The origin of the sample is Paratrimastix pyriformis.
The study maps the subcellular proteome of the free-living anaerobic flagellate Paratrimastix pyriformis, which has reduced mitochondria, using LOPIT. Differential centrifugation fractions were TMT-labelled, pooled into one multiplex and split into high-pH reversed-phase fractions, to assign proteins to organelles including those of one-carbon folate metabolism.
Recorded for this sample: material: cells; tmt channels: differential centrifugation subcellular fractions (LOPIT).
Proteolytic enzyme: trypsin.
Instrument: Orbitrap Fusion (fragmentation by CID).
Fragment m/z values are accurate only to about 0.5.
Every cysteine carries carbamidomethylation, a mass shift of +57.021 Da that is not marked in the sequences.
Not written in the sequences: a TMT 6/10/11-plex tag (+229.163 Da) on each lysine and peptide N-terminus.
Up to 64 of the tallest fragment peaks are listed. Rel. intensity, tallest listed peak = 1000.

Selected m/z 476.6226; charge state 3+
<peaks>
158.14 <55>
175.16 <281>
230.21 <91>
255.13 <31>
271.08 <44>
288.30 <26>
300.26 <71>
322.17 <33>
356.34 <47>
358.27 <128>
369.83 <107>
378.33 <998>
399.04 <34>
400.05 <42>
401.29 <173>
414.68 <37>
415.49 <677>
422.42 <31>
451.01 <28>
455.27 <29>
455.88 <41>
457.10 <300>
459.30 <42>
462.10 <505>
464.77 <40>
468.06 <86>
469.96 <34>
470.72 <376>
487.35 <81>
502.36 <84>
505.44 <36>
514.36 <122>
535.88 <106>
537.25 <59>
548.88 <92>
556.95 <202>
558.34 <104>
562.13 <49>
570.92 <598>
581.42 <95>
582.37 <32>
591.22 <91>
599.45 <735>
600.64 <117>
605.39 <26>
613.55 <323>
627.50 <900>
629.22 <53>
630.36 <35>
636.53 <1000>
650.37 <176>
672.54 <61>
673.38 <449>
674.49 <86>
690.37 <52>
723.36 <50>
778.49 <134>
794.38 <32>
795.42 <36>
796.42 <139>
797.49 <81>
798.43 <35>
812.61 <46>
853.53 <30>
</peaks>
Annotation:
175.16,y1 +R
288.30,y2 +I
401.29,y3 +L
502.36,y4 +T
599.45,y5 +P
300.26,y5^2
378.33,y6^2 +R
535.88,y9^2 +VTD
358.27,b1 +Q
558.34,b3 +VT
673.38,b4 +D
415.49,b5^2 +R
514.36,b7^2 +PT
570.92,b8^2 +L
627.50,b9^2 +I
158.14,y1-17
581.42,y5-18
853.53,y7-17
470.72,p-18^3
600.64,y5 M+1
674.49,b4 M+1
Shortlist:
1. QVTDRPTLIR 0.99
Chemical formula: C59[13C]4H111N18[15N]O18 | Explained intensity: 58% | Bonds covered: 8 of 9 | Taxon: Paratrimastix pyriformis